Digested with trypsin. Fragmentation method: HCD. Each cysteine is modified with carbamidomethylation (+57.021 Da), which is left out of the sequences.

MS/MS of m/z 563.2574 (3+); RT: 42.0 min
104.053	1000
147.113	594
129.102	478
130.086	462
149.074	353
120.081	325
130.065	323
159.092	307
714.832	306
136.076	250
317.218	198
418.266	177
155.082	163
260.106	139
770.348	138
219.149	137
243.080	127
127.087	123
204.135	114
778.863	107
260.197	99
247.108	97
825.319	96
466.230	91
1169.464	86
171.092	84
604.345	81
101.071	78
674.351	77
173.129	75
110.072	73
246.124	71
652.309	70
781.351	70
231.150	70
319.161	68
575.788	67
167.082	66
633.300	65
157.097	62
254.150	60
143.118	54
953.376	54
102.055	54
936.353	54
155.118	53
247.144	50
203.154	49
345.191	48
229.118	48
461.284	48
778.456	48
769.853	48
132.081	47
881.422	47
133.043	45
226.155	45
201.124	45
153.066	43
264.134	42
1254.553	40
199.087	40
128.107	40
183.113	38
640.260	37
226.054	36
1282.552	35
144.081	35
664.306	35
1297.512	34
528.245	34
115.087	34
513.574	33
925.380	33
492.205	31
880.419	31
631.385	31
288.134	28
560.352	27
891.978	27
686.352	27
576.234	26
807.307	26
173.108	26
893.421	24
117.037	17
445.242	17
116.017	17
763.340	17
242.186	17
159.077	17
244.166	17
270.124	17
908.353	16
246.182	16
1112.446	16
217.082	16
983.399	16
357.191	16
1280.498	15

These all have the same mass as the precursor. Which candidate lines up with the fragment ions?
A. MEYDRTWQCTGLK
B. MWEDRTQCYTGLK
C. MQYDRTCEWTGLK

Answer: C, MQYDRTCEWTGLK. The number of matched b and y ions is 5 for A, 5 for B and 11 for C.

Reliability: near certain
Marked peaks:
- 147.11: y1+
- 260.20: y2+
- 317.22: y3+
- 418.27: y4+
- 604.35: y5+
- 893.42: y7+
- 575.79: y9++
- 633.30: y10++
- 714.83: y11++
- 778.86: y12++
- 260.11: b2+
- 129.10: y1-H2O+
- 130.09: y1-NH3+
- 242.19: y2-H2O+
- 201.12: y4-NH3++
- 769.85: y12-H2O++
- 770.35: y12-NH3++
- 243.08: b2-NH3+
- 159.08: int(TG)
- 270.12: int(WT-H2O)
- 288.13: int(WT)
- 101.07: imm. Q
- 102.06: imm. E
- 104.05: imm. M
- 133.04: imm. C(cam)
- 136.08: imm. Y
- 159.09: imm. W